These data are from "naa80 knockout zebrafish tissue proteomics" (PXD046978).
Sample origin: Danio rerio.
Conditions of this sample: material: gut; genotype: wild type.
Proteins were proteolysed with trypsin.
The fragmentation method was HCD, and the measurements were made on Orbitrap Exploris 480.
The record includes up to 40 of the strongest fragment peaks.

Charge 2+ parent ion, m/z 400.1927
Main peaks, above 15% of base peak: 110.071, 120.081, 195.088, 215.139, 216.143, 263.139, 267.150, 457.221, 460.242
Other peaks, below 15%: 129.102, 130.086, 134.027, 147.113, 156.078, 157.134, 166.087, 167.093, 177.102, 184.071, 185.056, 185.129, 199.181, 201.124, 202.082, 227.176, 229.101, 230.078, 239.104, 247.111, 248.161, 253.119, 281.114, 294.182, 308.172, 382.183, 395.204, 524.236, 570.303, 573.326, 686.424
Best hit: NDLGHPF [95%]
Theoretical neutral mass: 798.3661 Da
Error: +6.0 ppm
Residues whose order the peaks leave open: N1-D2, G4-H5
Annotation: 110.071 = imm H, 120.081 = imm F, 166.087 = y(1), 202.082 = a(2), 230.078 = b(2), 263.139 = y(2), 308.172 = internal LGH, 457.221 = y(4), 570.303 = y(5)